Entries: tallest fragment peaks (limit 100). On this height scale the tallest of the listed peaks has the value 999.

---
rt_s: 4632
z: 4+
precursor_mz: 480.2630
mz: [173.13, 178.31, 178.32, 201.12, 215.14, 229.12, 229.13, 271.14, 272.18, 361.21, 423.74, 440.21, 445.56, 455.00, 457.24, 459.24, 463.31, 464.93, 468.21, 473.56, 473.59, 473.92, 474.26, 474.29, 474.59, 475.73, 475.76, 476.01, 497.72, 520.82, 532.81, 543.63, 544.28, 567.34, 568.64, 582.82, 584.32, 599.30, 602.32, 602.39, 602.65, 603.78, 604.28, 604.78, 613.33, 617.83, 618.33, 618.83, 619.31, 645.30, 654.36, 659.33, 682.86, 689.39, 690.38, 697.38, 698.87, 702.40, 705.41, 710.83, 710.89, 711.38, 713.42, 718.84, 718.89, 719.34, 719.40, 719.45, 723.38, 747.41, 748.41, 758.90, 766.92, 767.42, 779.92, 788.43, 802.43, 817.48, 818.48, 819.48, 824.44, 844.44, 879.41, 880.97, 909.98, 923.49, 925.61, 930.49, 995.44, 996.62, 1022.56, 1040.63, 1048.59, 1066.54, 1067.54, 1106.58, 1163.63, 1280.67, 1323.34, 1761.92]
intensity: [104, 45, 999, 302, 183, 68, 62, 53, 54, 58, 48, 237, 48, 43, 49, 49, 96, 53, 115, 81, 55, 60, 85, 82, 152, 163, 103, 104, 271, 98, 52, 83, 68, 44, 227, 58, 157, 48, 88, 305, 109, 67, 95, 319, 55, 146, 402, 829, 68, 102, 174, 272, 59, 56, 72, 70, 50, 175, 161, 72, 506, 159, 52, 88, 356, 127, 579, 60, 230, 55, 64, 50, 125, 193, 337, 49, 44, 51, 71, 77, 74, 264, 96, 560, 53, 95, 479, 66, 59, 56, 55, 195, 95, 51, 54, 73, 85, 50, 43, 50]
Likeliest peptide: ITELKLPIDHPEEDLR (prob. 75%); ITELKLPLDHPEEDLR (prob. 25%)
These differ only by I and L, which have the same mass.
Measured neutral mass: 1917.023 Da
Matched peaks for the first candidate: 880.97 is c15++ | 925.61 is c8 | 779.92 is z13++ | 602.39 is c5 | 659.33 is z11++ | 497.72 is z8++ | 844.44 is z14++ | 440.21 is z7++ | 723.38 is z12++ | 568.64 is y14+++ | 1040.63 is c9 | 767.42 is c13++ M+1 | 215.14 is b2 | 702.40 is c12++ | 766.92 is c13++ | 602.65 is y15+++ M+1 | 476.01 is precursor-NH3++++ | 475.76 is precursor-H2O++++ | 645.30 is z5 | 520.82 is c9++ | 463.31 is c8++ | 879.41 is z7 | 602.32 is y15+++ | 474.29 is c4 | 824.44 is c14++ | 544.28 is b14+++ | 995.44 is z8+H | 361.21 is c3 | 272.18 is z2

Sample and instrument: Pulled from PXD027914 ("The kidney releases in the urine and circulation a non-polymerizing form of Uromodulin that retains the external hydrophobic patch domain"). Recorded for this sample: organism: Homo sapiens; method: Orbitrap Fusion Lumos, trypsin digest, EThcD. Enzyme: trypsin. Fragmentation: EThcD.